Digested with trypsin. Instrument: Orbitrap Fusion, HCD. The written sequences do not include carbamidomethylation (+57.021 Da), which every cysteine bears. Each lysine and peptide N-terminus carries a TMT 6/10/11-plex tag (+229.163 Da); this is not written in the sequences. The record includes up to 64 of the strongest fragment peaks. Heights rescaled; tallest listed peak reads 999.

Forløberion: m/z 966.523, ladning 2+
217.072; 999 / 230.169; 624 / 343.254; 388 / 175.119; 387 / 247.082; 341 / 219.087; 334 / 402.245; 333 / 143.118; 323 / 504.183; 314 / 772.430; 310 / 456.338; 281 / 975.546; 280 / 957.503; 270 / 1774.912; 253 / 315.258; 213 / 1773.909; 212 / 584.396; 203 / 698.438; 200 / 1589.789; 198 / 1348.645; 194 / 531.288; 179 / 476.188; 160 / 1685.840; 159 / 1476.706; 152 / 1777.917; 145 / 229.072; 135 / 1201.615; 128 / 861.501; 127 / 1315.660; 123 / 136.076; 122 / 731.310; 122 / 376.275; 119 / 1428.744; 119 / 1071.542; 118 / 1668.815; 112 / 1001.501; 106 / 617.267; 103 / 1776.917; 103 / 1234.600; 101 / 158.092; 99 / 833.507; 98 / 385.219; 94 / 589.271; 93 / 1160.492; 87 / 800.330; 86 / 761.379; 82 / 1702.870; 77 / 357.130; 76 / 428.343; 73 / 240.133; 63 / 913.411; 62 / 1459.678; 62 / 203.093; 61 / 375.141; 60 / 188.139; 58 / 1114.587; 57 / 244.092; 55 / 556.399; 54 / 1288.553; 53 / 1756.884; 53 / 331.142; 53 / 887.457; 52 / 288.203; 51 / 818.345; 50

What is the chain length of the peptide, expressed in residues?
A total of 15 residues.

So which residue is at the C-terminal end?
Arginine, R.

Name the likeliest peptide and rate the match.
LLQNYNPVTEEAGVR
Match probability: 99%

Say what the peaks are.
136.076 Y immonium, 158.092 y1-NH3, 175.119 y1, 230.169 tag ion, 315.258 a1, 343.254 b1, 385.219 y4-NH3, 402.245 y4, 428.343 a2, 456.338 b2, 531.288 y5, 556.399 a3, 584.396 b3, 698.438 b4, 761.379 y7, 833.507 a5, 861.501 b5, 957.503 y9, 975.546 b6, 1071.542 y10, 1234.600 y11, 1348.645 y12, 1459.678 y13-NH3, 1476.706 y13, 1589.789 y14

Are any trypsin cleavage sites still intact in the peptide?
There are none.

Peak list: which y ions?
y1, y4, y5, y7, y9, y10, y11, y12, y13 and y14.

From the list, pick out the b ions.
b1, b2, b3, b4, b5 and b6.

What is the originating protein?
AP-2 complex subunit alpha (AP-2alpha, P91926), residues 263 to 277 (not unique: other genes encoding it, 1).